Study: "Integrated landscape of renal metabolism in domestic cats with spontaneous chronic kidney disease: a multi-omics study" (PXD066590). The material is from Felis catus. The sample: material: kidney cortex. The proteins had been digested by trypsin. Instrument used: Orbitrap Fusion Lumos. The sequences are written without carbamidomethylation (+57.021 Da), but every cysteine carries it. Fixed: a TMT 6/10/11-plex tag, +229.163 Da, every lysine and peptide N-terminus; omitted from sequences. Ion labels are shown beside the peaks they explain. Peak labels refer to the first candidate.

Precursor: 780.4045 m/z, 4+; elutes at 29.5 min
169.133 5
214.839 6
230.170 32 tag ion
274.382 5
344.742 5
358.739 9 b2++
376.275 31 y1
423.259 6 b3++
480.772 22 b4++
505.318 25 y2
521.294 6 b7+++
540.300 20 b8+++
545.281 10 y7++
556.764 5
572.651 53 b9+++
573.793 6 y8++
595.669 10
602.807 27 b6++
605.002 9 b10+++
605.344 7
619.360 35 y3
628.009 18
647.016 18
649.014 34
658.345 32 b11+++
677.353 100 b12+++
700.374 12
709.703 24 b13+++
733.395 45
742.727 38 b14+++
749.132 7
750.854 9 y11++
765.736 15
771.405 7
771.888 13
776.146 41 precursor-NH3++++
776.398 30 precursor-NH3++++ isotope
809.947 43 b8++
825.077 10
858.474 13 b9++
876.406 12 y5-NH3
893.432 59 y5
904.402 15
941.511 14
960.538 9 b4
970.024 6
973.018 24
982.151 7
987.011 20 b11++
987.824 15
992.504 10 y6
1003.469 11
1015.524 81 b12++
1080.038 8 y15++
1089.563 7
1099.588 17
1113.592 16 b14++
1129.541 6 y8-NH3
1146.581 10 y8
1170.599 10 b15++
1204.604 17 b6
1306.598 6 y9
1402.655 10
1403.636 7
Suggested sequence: KEEDEDKGPPCGPVNCNEK
Match probability: 99%
Mass error: +0.2 ppm
Explained intensity: 71%
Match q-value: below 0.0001
From protein: Proteasome activator complex subunit 1 (PSME1, A0ABI7ZZE2)
Position in protein: 91-109
Organism: Felis catus
Precursor neutral mass: 3117.589 Da